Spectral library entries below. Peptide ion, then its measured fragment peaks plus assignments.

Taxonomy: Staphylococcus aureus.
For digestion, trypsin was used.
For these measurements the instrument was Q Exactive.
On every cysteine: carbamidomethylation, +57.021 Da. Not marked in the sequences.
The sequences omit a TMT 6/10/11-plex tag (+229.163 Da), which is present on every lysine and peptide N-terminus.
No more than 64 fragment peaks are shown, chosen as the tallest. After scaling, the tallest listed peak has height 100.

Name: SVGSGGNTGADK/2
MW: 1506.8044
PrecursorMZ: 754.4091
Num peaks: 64
112.087 3
158.134 3
173.150 8
175.119 4
175.156 4
176.160 11
186.153 3
188.160 7
221.095 3
229.167 3
230.170 99 tag ion
248.181 4
289.207 14 a1
317.202 48 b1
330.270 3
376.276 100 y1
376.302 2
388.276 18 a2
398.260 3 b2-H2O
416.271 31 b2
473.292 17 b3
491.303 16 y2
532.330 6 a4
560.324 15 b4
562.340 8 y3
617.345 9 b5
619.361 19 y4
671.382 5
674.366 7 b6
688.474 14
690.482 17
691.394 3
694.418 3
699.390 5
711.367 9
718.367 3
720.409 17 y5
730.396 2
732.393 5
737.420 5
760.412 4 a7
788.409 21 b7
817.426 3 y6-NH3
834.450 7 y6
861.458 7 a8
889.458 9 b8
891.472 10 y7
946.478 9 b9
948.493 17 y8
1017.515 15 b10
1035.526 13 y9
1092.548 43 y10
1114.533 3 b11-H2O
1132.543 52 b11
1150.555 14
1191.620 21 y11
1191.749 2
1278.650 21
1331.669 3
1332.663 12
1347.847 4
1349.685 41
1471.752 6
1489.800 24
Confidence: near certain, 99%

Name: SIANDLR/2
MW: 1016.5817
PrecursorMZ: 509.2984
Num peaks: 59
110.071 5
112.087 4 immonium R-NH3
115.087 3
116.071 2
120.081 1
133.086 1
136.076 3
147.113 1
156.113 5
158.092 8 y1-NH3
173.149 1
175.119 31 y1
176.159 2
186.153 1
188.159 3
201.123 1
218.170 1
230.077 1 ND internal
230.170 25 tag ion
248.180 13
253.166 2
260.144 15
270.192 1 y2-H2O
271.176 9 y2-NH3
283.140 1
287.191 1
288.203 100 y2
301.114 2 AND internal
317.202 13 b1
376.275 3
386.216 1
402.291 5 a2
412.276 1 b2-H2O
430.286 12 b2
434.259 2
450.737 1
473.328 2 a3
501.323 11 b3
505.333 1
533.328 3
587.371 2 a4
588.314 4 y5
615.365 12 b4
632.392 1
658.408 7
668.396 2
696.391 2
701.396 3 y6
712.382 2 b5-H2O
713.365 3 b5-NH3
730.392 65 b5
758.423 4
788.424 4
795.413 1
842.437 2
845.447 1
859.460 8
953.540 13
999.487 2
Confidence: near certain, 99%